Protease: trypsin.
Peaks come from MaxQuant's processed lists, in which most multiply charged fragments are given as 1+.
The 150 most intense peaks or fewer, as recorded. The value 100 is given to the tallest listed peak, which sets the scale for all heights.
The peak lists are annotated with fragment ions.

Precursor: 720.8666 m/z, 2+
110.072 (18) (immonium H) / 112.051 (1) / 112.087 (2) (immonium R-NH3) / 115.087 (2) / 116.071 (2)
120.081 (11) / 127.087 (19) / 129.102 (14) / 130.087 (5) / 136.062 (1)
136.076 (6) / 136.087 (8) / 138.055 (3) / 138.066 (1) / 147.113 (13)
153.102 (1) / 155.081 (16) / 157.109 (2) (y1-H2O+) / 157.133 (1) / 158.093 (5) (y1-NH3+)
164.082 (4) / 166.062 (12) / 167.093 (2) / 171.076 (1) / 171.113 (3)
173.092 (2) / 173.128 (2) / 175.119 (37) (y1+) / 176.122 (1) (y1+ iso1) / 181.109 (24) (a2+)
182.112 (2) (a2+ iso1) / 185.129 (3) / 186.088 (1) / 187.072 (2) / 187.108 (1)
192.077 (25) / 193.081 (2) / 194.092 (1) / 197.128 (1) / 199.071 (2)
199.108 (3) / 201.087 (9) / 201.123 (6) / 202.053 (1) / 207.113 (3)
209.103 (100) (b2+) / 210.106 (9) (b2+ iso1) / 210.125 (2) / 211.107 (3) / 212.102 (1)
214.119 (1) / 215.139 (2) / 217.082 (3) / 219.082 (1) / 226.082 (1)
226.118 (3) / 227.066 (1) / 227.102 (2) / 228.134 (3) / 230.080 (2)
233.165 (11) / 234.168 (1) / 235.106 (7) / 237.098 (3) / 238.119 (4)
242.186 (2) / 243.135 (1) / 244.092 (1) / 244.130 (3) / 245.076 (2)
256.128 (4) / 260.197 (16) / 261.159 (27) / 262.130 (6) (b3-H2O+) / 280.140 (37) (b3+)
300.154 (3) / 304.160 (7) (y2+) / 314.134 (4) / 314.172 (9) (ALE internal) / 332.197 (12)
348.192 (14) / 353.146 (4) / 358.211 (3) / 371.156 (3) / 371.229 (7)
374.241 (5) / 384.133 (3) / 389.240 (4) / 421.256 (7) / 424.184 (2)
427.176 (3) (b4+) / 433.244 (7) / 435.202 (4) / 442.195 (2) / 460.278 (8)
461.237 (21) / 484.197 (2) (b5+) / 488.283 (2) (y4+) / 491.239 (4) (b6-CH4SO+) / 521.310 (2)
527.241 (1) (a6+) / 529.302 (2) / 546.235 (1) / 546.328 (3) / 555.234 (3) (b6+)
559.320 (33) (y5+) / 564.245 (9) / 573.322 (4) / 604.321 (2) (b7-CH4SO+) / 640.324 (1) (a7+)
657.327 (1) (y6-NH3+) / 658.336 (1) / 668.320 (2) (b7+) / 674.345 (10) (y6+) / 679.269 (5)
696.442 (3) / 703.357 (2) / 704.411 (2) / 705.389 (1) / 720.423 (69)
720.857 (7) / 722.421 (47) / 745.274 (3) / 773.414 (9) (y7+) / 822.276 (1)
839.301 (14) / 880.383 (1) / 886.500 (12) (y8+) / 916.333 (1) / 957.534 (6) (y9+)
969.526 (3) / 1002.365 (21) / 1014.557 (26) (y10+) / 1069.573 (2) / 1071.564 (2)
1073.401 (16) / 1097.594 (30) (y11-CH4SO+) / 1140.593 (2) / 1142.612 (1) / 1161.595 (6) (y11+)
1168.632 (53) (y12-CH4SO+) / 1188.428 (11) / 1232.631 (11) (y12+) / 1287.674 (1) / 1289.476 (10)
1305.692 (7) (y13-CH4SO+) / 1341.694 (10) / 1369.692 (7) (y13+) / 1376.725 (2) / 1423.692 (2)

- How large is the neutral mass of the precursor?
  The value is 1439.719 Da, the product of (m/z − 1.00728) and 2.

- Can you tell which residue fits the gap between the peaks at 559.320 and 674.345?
  A gap of 115.025 fits aspartate (D), residue mass 115.027.

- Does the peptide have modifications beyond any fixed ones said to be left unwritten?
  Yes, oxidation on M4.

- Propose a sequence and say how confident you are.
  AHAM[+15.9949]GALVDAALER (secure)

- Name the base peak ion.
  What appears at m/z 209.103 is b2+, namely the first 2 residues (AH), charge 1+.

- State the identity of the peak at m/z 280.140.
  The ion at m/z 280.140 is b3+, corresponding to the first 3 residues (AHA), charge 1+.

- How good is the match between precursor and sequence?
  Error -0.3 ppm vs. calculated m/z 720.8668.

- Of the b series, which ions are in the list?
  b2, b3, b4, b5, b6 and b7.